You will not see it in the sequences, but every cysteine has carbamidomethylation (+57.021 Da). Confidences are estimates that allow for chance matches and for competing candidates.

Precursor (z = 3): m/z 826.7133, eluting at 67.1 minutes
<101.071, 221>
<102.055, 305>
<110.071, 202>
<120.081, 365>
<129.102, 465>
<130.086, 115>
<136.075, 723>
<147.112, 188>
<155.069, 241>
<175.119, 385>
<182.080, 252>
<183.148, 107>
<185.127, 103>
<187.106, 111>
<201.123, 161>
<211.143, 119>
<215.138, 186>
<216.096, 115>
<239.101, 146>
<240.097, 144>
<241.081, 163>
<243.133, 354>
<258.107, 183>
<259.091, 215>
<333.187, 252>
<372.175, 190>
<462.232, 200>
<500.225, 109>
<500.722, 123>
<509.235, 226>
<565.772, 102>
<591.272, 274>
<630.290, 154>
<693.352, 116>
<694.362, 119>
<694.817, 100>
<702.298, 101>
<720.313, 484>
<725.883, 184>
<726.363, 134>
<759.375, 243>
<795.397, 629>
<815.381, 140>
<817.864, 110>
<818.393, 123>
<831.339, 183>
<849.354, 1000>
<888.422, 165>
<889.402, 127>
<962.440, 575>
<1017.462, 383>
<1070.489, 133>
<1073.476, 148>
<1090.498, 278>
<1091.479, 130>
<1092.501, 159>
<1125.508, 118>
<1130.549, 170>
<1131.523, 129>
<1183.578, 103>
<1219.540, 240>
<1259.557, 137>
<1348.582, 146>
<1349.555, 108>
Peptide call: KM(+15.99)QQNIQ(+0.98)ELEEQLEEEESAR, probability 80%; or KM(+15.99)QQN(+0.98)IQELEEQLEEEESAR, probability 5%; or KM(+15.99)QQ(+0.98)NIQELEEQLEEEESAR, probability 5%
Localization is not certain.
Protein's organism: Homo sapiens
Fragment annotation (best match):
101.07,immonium Q
102.06,immonium E
175.12,y(1)
215.14,IQ(+0.98)-CO internal
240.10,EQ-H2O internal
241.08,Q(+0.98)E-H2O internal
243.13,IQ(+0.98) internal
258.11,EQ internal
259.09,Q(+0.98)E internal
333.19,y(3)
372.18,IQ(+0.98)E internal
462.23,y(4)
500.23,b(8)-H2O²⁺
500.72,b(8)-NH3²⁺
509.24,b(8)²⁺
565.77,b(9)²⁺
591.27,y(5)
694.82,b(11)²⁺
702.30,y(6)-H2O
720.31,y(6)
759.38,b(6)
831.34,y(7)-H2O
849.35,y(7)
888.42,b(7)
962.44,y(8)
1017.46,b(8)
1073.48,b(17)²⁺
1090.50,y(9)
1130.55,b(9)
1219.54,y(10)
1348.58,y(11)

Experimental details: Taxonomy: Homo sapiens. Recorded for this sample: material: cells; treatment: bait: FLAG-S-USP46; extract: tandem affinity purification (anti-FLAG then S-protein). enzyme=trypsin. Fragment spectra were generated by HCD and measured on Q Exactive.